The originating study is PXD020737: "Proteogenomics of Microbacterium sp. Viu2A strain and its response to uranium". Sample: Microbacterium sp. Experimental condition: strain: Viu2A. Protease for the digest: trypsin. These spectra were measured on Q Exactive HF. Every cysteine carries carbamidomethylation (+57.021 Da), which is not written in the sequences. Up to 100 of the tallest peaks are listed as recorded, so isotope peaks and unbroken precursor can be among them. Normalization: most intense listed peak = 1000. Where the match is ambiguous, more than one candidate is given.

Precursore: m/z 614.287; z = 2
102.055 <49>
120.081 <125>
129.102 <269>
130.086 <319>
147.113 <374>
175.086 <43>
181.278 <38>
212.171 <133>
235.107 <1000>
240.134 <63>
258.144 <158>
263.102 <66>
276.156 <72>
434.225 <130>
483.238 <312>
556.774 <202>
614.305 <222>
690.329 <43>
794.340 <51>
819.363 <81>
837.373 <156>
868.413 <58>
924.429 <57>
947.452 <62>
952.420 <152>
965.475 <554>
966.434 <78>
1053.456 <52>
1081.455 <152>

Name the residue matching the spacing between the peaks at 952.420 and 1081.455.
Subtraction gives 129.035, which matches the residue mass of glutamate (E) (129.043).

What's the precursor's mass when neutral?
1226.559 Da, the result of (m/z minus 1.00728) times 2.

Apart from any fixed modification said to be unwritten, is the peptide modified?
No modification to report.

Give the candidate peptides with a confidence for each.
#1 DFPYRDSAEK (confidence 99%)

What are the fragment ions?
102.06 (immonium E) | 120.08 (immonium F) | 129.10 (y1-H2O) | 130.09 (y1-NH3) | 147.11 (y1) | 235.11 (a2) | 258.14 (y2-H2O) | 263.10 (b2) | 276.16 (y2) | 434.23 (y4) | 483.24 (y8^2) | 556.77 (y9^2) | 794.34 (b6) | 868.41 (y7) | 924.43 (a8) | 947.45 (y8-H2O) | 952.42 (b8) | 965.48 (y8) | 1081.46 (b9)

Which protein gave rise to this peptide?
Argininosuccinate synthase (argG, A0A147F572, Microbacterium testaceum), residues 180 to 189 (shared; other genes: 1).

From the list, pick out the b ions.
b2, b6, b8 and b9.

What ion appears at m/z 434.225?
m/z: 434.225 | Ion: y4 | Description: the last 4 residues (SAEK), charge 1+